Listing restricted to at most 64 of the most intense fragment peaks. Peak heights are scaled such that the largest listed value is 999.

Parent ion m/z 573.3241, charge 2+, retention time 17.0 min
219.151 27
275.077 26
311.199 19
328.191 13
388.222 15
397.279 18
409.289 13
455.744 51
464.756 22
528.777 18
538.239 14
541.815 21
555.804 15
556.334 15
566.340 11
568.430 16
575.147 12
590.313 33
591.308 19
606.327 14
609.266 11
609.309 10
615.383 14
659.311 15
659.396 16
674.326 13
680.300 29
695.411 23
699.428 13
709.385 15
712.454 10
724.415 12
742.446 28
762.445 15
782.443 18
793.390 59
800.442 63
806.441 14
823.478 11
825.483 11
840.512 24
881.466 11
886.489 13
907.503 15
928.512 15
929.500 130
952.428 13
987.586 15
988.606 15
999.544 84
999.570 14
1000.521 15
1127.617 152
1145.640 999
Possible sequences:
1) GTFQRPLQAK	near certain, 99%
Modified residues: none; Monoisotopic mass: 1144.6353 Da; Mass error: -1.4 ppm; Backbone bonds with an ion: 7 of 9; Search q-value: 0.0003; Neutral mass: 1144.634 Da; Order taken from the database: G1-T2, P6-L7
Explained peaks: 455.744 -> b8-H2O^2, 464.756 -> b8^2, 556.334 -> y5, 590.313 -> b5, 695.411 -> y6-NH3, 712.454 -> y6, 782.443 -> b7-H2O, 800.442 -> b7, 823.478 -> y7-NH3, 840.512 -> y7, 928.512 -> b8, 987.586 -> y8, 999.544 -> b9

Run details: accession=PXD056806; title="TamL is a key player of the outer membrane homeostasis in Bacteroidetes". Species sampled: Flavobacterium johnsoniae. Experimental condition: medium: CYE medium. The digest was prepared with trypsin. Source instrument: timsTOF Pro.